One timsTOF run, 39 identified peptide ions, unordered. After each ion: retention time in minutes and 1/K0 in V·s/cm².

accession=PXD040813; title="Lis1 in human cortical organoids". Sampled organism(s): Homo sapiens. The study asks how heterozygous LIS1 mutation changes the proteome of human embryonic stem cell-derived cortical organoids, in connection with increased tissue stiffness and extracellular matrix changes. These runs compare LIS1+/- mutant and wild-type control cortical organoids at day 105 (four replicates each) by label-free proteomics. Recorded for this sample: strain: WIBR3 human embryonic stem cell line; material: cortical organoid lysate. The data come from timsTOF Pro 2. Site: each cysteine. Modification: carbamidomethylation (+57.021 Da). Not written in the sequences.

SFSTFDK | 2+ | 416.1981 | 19.2 min | 0.737
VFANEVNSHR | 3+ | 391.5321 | 10.3 min | 0.677
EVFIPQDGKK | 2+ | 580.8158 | 17.1 min | 0.864
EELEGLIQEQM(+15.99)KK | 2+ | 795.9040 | 36.0 min | 1.044
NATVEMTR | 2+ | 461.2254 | 9.9 min | 0.778
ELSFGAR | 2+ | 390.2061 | 22.0 min | 0.712
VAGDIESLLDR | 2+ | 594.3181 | 55.3 min | 0.857
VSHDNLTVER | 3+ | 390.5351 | 10.3 min | 0.693
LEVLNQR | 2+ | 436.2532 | 20.6 min | 0.756
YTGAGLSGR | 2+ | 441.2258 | 9.8 min | 0.762
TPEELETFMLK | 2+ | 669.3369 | 59.5 min | 0.918
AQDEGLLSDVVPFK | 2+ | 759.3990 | 68.6 min | 0.984
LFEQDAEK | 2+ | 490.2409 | 16.2 min | 0.817
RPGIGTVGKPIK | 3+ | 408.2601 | 14.5 min | 0.725
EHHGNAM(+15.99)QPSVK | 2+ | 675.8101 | 2.7 min | 0.894
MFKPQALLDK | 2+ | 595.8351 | 40.8 min | 0.889
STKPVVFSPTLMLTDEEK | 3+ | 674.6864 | 59.0 min | 0.855
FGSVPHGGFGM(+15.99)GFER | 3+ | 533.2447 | 39.8 min | 0.781
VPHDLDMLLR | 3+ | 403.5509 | 51.8 min | 0.719
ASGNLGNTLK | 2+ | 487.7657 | 12.2 min | 0.789
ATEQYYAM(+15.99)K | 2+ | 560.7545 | 9.9 min | 0.851
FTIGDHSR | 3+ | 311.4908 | 11.2 min | 0.653
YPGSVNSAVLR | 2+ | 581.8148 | 31.4 min | 0.863
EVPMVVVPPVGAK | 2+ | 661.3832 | 55.6 min | 0.911
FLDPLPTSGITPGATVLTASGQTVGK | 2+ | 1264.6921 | 74.8 min | 1.239
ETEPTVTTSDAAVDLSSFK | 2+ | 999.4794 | 56.4 min | 1.133
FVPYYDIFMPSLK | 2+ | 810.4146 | 85.8 min | 1.026
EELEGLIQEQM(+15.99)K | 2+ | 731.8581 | 44.0 min | 0.964
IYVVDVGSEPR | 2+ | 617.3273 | 40.7 min | 0.909
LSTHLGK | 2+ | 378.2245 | 6.6 min | 0.724
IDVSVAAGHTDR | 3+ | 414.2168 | 19.9 min | 0.764
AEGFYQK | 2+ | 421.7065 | 10.2 min | 0.741
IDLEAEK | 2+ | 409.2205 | 18.3 min | 0.721
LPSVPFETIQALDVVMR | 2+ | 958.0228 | 95.0 min | 1.091
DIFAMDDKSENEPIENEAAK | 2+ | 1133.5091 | 48.3 min | 1.150
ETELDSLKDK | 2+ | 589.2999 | 18.8 min | 0.884
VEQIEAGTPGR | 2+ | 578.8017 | 16.8 min | 0.834
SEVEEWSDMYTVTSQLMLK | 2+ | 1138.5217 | 86.4 min | 1.177
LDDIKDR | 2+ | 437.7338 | 5.3 min | 0.762